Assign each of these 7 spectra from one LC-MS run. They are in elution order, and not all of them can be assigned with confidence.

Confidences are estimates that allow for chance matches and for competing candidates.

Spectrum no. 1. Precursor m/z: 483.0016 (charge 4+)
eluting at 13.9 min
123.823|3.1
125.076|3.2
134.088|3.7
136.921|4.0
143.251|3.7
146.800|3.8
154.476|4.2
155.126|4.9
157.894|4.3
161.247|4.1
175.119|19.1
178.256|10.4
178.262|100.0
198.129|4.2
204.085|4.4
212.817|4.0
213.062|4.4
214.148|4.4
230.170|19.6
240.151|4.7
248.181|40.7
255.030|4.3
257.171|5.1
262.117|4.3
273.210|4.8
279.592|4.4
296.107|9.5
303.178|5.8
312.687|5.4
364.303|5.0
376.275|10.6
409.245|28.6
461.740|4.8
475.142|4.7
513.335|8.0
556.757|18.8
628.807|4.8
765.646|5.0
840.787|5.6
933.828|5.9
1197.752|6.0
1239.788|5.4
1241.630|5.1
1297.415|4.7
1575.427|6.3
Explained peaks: nothing assigned
Plausible peptides: none found

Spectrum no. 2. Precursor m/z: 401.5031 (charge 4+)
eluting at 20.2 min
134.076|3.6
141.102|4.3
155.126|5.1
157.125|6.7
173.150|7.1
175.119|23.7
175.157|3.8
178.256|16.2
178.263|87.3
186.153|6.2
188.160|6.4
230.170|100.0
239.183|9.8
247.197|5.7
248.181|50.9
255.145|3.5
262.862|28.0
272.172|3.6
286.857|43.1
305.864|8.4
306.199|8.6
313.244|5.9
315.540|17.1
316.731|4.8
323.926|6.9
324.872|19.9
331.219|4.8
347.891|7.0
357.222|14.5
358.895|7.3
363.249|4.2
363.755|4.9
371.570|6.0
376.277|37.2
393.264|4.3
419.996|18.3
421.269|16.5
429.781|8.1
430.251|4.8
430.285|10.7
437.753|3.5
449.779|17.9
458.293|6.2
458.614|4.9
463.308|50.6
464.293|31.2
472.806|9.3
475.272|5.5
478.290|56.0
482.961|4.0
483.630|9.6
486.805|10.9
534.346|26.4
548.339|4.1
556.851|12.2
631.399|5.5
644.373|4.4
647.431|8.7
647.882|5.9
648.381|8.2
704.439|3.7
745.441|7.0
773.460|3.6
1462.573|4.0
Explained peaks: y1 = 376.277 | y2 = 463.308 | y3 = 534.346 | y4 = 631.399 | y6 = 745.441 | b3++ = 429.781 | b3+++ = 286.857 | b4++ = 458.293 | b4+++ = 305.864 | b5++ = 486.805 | b5+++ = 324.872 | b6+++ = 357.222 | b2-NH3++ = 363.755 | b3-NH3++ = 421.269 | b4-NH3++ = 449.779 | b5-NH3++ = 478.290 | intact tag = 230.170 | b4+++ iso1 = 306.199
Plausible peptides:
1) [TMT6plex]-RK[TMT6plex]DGGPASK[TMT6plex]	85%
2) anything else	15%
Calculated mass: 1601.9822 Da | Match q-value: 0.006

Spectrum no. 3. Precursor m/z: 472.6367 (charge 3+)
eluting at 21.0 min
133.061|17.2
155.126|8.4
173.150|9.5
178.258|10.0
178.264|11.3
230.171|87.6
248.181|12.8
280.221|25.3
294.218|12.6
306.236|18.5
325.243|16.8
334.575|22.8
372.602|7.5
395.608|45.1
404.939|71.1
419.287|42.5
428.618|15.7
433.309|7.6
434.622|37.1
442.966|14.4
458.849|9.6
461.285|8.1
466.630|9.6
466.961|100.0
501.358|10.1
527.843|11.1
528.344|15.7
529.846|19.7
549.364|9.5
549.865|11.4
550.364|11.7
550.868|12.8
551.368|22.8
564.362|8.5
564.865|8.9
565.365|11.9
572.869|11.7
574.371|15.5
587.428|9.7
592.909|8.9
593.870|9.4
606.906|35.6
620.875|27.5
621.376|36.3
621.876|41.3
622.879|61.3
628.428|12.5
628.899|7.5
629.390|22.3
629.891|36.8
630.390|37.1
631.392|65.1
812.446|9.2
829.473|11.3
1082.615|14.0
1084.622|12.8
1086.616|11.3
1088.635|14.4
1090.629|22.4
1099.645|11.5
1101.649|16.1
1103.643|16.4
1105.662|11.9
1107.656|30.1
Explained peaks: nothing assigned
Plausible peptides: unidentified

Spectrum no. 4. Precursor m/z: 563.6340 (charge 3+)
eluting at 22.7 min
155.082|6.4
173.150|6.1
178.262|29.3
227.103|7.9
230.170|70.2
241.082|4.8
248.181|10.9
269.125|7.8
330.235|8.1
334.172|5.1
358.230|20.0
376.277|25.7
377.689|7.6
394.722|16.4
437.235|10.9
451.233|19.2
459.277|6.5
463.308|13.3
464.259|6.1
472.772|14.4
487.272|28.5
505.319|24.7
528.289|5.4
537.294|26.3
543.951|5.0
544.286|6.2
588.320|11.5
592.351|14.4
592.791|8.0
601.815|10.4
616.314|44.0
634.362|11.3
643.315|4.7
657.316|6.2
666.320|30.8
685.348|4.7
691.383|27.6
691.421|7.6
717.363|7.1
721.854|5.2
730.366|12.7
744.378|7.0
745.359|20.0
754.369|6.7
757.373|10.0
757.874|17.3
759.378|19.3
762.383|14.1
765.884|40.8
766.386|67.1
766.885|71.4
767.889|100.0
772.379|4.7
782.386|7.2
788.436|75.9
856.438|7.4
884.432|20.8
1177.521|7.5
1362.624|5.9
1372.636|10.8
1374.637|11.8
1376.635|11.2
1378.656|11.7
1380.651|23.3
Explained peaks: y1 = 376.277 | y2 = 505.319 | y3 = 634.362 | y4 = 691.383 | y5 = 788.436 | y5++ = 394.722 | y6++ = 472.772 | y7++ = 537.294 | y8++ = 601.815 | b1 = 358.230 | b2 = 487.272 | b3 = 616.314 | b4 = 745.359 | b5++ = 451.233 | b8++ = 592.791 | b9++ = 657.316 | y6-NH3++ = 464.259 | y7-H2O++ = 528.289 | b5-NH3 = 884.432 | a1 = 330.235 | a2 = 459.277 | a3 = 588.320 | a4 = 717.363 | intact tag = 230.170
Plausible peptides:
1) [TMT6plex]-QEEERPGEEK[TMT6plex]	99%
Calculated mass: 1687.8783 Da | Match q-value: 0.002

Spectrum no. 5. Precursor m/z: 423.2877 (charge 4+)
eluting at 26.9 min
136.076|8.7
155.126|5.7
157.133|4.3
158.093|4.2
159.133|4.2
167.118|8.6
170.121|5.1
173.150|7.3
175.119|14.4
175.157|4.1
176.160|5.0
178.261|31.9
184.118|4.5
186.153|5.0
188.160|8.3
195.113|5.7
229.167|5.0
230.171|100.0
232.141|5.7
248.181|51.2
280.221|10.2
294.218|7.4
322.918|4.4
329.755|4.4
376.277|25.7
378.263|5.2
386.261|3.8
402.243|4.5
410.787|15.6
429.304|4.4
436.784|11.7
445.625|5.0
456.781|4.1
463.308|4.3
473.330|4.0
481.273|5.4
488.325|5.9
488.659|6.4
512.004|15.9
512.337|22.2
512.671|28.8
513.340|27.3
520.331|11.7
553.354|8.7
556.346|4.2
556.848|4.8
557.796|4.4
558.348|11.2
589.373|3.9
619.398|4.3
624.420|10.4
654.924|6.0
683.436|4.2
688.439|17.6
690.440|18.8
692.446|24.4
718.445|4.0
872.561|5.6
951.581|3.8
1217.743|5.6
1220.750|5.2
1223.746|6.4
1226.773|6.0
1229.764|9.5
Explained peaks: nothing assigned
Plausible peptides: unassigned

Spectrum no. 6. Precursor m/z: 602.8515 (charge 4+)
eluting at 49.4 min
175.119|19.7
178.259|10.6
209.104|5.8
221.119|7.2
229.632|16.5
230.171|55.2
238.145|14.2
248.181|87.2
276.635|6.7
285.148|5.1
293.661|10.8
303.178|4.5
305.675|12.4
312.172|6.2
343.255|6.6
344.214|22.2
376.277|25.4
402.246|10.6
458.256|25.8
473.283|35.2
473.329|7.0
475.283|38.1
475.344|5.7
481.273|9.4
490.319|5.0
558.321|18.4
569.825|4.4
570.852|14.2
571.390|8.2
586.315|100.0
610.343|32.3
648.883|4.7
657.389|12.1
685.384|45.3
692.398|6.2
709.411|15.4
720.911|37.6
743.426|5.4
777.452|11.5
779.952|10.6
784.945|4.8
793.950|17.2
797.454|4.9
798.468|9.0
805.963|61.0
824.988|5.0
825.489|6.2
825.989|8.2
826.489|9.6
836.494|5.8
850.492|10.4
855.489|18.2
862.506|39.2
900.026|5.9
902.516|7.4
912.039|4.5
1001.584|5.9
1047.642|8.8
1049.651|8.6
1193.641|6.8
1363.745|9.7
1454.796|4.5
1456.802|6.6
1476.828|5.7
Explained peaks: nothing assigned
Plausible peptides: no peptide assigned

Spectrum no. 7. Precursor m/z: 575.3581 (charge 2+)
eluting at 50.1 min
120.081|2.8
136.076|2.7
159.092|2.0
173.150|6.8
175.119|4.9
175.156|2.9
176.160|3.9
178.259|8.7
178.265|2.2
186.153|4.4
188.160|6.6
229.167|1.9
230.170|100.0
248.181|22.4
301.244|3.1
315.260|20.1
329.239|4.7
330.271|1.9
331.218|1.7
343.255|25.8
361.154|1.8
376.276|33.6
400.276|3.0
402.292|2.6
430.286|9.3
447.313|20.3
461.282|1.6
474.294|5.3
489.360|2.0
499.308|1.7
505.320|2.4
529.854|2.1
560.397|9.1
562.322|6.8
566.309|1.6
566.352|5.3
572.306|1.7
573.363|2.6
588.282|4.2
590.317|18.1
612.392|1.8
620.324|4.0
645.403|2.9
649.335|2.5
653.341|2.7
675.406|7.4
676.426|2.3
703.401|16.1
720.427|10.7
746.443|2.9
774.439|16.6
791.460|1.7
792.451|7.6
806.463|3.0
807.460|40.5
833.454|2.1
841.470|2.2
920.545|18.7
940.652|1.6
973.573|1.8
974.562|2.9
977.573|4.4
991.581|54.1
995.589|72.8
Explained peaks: nothing assigned
Plausible peptides: unidentified

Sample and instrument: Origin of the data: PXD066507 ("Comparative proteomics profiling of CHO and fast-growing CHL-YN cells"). The sample originates from Cricetulus griseus. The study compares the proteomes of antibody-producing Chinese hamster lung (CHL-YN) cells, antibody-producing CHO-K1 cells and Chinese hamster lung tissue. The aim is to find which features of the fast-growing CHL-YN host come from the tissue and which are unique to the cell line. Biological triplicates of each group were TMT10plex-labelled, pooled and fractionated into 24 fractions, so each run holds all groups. Sample details: tmt channels: CHO-K1-IgG cells, CHL-YN-IgG cells, lung tissue (triplicates); fraction: 24. Proteolytic enzyme: trypsin. The instrument in this experiment was Orbitrap Fusion Lumos; ions were fragmented by HCD.